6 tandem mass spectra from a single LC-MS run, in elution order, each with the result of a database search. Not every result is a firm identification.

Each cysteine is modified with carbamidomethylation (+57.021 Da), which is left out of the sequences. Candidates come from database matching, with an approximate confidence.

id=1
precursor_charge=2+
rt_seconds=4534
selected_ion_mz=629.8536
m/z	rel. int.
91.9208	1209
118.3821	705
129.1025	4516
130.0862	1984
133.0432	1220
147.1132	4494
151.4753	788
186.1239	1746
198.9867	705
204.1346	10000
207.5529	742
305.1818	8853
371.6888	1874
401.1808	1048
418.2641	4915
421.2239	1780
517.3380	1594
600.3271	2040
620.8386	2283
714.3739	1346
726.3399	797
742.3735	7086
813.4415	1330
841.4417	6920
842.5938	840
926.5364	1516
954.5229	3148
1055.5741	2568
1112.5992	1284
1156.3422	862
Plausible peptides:
1. RD[Methyl]DEVIVLTGK, probability 30%
2. RDD[Methyl]EVIVLTGK, probability 30%
3. R[Methyl]DDEVIVLTGK, probability 25%
Ion assignments under the best match: y1 = 147.1132; y2 = 204.1346; y3 = 305.1818; y4 = 418.2641; y5 = 517.3380; b3 = 401.1808; b6 = 742.3735; b6++ = 371.6888; b7 = 841.4417; b7++ = 421.2239; b8 = 954.5229; b9 = 1055.5741; b10 = 1112.5992; y1-H2O = 129.1025; y1-NH3 = 130.0862; y2-H2O = 186.1239; a6 = 714.3739; a7 = 813.4415; a8 = 926.5364

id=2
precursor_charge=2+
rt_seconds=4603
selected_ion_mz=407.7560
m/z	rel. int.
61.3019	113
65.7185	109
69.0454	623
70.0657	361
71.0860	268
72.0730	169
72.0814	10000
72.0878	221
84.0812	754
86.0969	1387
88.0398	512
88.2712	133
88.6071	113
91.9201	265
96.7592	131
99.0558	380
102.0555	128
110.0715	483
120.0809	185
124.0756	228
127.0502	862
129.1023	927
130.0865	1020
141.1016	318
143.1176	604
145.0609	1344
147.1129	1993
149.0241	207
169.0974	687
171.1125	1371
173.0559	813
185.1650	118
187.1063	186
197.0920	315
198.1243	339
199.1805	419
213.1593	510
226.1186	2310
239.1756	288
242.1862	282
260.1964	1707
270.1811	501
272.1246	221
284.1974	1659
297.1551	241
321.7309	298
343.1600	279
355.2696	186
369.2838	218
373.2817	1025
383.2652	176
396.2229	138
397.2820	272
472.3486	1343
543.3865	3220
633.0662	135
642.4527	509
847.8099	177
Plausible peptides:
1. [Formyl]-GSVAVLIK, probability 75%
2. GS[Formyl]VAVLIK, probability 15%
Ion assignments under the best match: y1 = 147.1129; y2 = 260.1964; y3 = 373.2817; y4 = 472.3486; y5 = 543.3865; y6 = 642.4527; y6++ = 321.7309; b2 = 173.0559; b3 = 272.1246; b4 = 343.1600; y1-H2O = 129.1023; y1-NH3 = 130.0865; y2-H2O = 242.1862; y3-H2O = 355.2696; a2 = 145.0609; internal VA-CO = 143.1176; internal SV-H2O = 169.0974; internal VA = 171.1125; internal VL-CO = 185.1650; internal SV = 187.1063; internal VL = 213.1593; internal VAV = 270.1811; internal AVL = 284.1974; internal VAVL = 383.2652; internal AVLI = 397.2820; V immonium = 72.0814; K-NH3 immonium = 84.0812; L/I immonium = 86.0969

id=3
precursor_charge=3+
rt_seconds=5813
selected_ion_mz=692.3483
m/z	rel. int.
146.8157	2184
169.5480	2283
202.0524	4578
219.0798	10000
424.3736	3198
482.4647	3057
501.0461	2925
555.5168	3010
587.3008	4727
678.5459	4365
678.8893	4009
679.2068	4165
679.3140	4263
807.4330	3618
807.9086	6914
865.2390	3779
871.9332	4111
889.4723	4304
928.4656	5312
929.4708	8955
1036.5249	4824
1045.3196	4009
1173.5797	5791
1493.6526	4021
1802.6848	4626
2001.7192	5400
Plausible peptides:
1. SMIEAGAAAVHFEDQLASVK as its M+1 isotope, probability 90%
Theoretical neutral mass: 2073.0201 Da | Matched intensity: 36% | Residues the ladder does not order: S1-M2, A5-V10, E13-K20
Ion assignments: y8 = 889.4723; y9 = 1036.5249; y10 = 1173.5797; y10++ = 587.3008; y16++ = 807.4330; y17++ = 871.9332; y18++ = 928.4656; b2 = 219.0798

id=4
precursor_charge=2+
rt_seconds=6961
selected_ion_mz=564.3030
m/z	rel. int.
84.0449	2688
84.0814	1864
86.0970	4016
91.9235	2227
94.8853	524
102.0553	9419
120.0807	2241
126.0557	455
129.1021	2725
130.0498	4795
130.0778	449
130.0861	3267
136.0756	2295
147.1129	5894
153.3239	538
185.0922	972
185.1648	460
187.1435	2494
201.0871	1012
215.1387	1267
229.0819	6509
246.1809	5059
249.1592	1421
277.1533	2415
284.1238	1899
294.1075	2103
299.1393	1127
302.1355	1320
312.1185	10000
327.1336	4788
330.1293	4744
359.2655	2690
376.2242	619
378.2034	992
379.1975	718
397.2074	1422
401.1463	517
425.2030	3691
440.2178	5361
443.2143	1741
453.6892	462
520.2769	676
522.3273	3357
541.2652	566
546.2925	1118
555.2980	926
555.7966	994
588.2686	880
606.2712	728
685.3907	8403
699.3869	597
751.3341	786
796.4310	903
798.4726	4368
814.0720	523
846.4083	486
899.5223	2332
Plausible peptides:
1. [Formyl]-AETLYYIVK, probability 90%
Theoretical neutral mass: 1126.5910 Da | Matched intensity: 82% | Residues the ladder does not order: A1-E2
Ion assignments: y1 = 147.1129; y2 = 246.1809; y3 = 359.2655; y4 = 522.3273; y5 = 685.3907; y6 = 798.4726; y7 = 899.5223; b2 = 229.0819; b3 = 330.1293; b4 = 443.2143; b5 = 606.2712; y1-H2O = 129.1021; y1-NH3 = 130.0861; b3-H2O = 312.1185; b4-H2O = 425.2030; b5-H2O = 588.2686; b6-H2O = 751.3341; a2 = 201.0871; a3 = 302.1355; prec-H2O++ = 555.2980; internal TL-CO = 187.1435; internal TL = 215.1387; internal LY-CO = 249.1592; internal LY = 277.1533; internal YY-CO = 299.1393; internal YY = 327.1336; internal YIV = 376.2242; internal TLY = 378.2034; internal LYY = 440.2178; internal TLYY = 541.2652; E-H2O immonium = 84.0449; K-NH3 immonium = 84.0814; L/I immonium = 86.0970; E immonium = 102.0553; Y immonium = 136.0756; prec-H2O++ M+1 = 555.7966

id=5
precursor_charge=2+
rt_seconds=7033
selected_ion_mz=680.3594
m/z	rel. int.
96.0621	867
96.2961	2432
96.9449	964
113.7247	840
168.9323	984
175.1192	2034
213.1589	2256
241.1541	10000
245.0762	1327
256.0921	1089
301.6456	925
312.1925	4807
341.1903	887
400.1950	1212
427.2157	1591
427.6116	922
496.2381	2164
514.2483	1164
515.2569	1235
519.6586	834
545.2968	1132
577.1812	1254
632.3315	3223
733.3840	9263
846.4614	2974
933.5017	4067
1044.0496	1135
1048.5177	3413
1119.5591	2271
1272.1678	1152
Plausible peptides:
1. [Formyl]-LVADSITSQLER, probability 90%
Theoretical neutral mass: 1358.7042 Da | Matched intensity: 74% | Residues the ladder does not order: L1-V2, Q9-E11
Ion assignments: y1 = 175.1192; y4 = 545.2968; y5 = 632.3315; y6 = 733.3840; y7 = 846.4614; y8 = 933.5017; y9 = 1048.5177; y10 = 1119.5591; b2 = 241.1541; b3 = 312.1925; b4 = 427.2157; b5 = 514.2483; b5-H2O = 496.2381; a2 = 213.1589

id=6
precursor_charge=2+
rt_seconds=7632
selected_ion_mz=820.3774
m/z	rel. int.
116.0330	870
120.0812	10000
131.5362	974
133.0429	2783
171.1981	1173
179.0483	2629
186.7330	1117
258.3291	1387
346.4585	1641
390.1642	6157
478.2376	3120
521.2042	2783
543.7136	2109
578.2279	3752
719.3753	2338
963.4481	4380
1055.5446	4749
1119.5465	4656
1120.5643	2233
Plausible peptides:
1. [Formyl]-DVFMGVDELQVGM[Oxidation]R, probability 40%
Ion assignments: y4 = 478.2376; y6 = 719.3753; y8 = 963.4481; y10 = 1119.5465; b3 = 390.1642; b4 = 521.2042; b5 = 578.2279; y10-CH4SO = 1055.5446; a1 = 116.0330; F immonium = 120.0812

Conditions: The peptides result from digestion with trypsin. Setup: Q Exactive, HCD.